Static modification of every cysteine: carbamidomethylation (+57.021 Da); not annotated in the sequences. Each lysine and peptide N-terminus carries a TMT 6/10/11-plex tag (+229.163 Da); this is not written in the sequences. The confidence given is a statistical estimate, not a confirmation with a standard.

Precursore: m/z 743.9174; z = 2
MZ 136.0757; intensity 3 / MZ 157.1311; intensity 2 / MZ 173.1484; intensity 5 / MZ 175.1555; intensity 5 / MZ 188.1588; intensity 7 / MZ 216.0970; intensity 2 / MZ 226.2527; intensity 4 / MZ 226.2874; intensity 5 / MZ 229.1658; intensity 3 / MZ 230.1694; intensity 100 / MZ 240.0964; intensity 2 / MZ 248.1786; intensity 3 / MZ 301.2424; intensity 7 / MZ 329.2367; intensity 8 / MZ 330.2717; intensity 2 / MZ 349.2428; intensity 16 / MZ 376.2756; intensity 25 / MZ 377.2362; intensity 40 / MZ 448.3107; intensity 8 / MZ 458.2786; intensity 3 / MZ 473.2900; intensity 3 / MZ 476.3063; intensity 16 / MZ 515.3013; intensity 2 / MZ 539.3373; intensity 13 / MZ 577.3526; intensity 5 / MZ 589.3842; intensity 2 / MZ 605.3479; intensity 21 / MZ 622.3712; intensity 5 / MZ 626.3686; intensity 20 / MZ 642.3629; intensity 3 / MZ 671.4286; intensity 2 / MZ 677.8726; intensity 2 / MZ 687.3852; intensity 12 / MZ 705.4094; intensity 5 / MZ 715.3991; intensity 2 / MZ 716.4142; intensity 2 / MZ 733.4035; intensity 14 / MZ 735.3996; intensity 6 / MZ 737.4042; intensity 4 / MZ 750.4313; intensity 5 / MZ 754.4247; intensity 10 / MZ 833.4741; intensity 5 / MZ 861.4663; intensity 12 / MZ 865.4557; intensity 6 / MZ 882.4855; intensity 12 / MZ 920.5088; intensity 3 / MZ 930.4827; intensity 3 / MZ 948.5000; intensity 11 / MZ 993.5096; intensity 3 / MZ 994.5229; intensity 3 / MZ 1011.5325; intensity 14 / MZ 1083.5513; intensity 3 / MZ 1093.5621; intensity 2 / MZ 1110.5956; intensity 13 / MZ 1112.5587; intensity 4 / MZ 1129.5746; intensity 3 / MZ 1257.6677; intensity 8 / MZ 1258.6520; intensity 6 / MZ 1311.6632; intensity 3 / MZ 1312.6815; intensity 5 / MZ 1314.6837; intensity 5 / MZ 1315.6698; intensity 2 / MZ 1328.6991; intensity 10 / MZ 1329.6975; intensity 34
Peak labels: 376.2756 y1, 539.3373 y2, 626.3686 y3, 754.4247 y4, 882.4855 y5, 1011.5325 y6, 1110.5956 y7, 377.2362 b1, 476.3063 b2, 605.3479 b3, 733.4035 b4, 861.4663 b5, 948.5000 b6, 737.4042 y4-NH3, 865.4557 y5-NH3, 993.5096 y6-H2O, 715.3991 b4-H2O, 930.4827 b6-H2O, 1093.5621 b7-H2O, 349.2428 a1, 448.3107 a2, 577.3526 a3, 705.4094 a4, 833.4741 a5, 735.3996 parent-NH3++, 216.0970 QS internal, 136.0757 imm(Y), 230.1694 tag ion
Proposed peptides: {"FVEQQSYK": "confident, 99%"}
PTMs: only the fixed ones | Elemental formula: C63[13C]8H109N13[15N]2O19 | Calculated mass: 1485.8233 Da | Intensity explained: 68% | Bond coverage: 7 of 7 | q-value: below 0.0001 | Protein match: Protein SCAF11 (SCAF11, Q99590)

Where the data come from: Sampled organism(s): Homo sapiens. The study examines how the kinase MST4 drives osteosarcoma cell proliferation. SaOS-2 osteosarcoma cells overexpressing MST4 were compared with empty-vector control cells (three dish replicates each) by TMT-labelled quantitative proteomics, with follow-up PRM validation and siRNA knockdown of candidate proteins. Conditions of this sample: strain: SaOS-2; material: osteosarcoma cells; tmt mix: MST4 overexpression and empty vector control, three replicates each. Protein digestion was performed with trypsin. Instrument: Orbitrap Fusion (fragmentation by HCD).